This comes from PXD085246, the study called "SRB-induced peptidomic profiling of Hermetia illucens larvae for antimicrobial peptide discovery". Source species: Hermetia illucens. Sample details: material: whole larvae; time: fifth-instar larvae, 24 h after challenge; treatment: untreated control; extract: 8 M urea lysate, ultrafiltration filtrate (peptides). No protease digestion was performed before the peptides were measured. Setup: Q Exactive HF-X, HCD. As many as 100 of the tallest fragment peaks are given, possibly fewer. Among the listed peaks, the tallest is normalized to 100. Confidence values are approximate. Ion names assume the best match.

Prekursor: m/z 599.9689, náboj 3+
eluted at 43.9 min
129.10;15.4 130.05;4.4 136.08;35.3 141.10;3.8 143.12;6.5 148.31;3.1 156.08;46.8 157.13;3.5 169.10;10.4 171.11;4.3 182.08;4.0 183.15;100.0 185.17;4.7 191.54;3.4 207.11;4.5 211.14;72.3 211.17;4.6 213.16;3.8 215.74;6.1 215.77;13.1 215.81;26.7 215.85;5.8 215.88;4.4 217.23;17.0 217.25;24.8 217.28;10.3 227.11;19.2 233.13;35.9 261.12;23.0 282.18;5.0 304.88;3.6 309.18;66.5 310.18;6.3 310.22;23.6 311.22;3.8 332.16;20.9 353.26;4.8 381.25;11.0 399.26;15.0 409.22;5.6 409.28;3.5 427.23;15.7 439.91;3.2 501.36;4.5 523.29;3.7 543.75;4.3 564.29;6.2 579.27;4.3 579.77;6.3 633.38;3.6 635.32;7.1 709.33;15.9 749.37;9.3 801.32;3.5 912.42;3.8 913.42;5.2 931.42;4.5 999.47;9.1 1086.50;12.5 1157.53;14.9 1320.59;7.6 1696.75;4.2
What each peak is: 156.08 [y1], 227.11 [y2], 427.23 [y4], 564.29 [y5], 635.32 [y6], 749.37 [y7], 912.42 [y8], 999.47 [y9], 1086.50 [y10], 543.75 [y10^2], 1157.53 [y11], 579.27 [y11^2], 1320.59 [y12], 709.33 [y13^2], 211.14 [b2], 310.22 [b3], 381.25 [b4], 409.22 [y4-H2O], 183.15 [a2], 141.10 [int(AP-CO)], 143.12 [int(VA-CO)], 169.10 [int(AP)], 171.11 [int(VA)], 185.17 [int(IV-CO)], 213.16 [int(IV)], 233.13 [int(PY-CO)], 261.12 [int(PY)], 332.16 [int(APY)], 136.08 [imm(Y)]
Top hit: PIVAPYASSYNAHSIAH
Estimated confidence: 99%
Mods: none
Monoisotopic mass: 1796.8846 Da
Mass error: +0.2 ppm
Intensity explained: 64%
Bonds covered: 14 of 16
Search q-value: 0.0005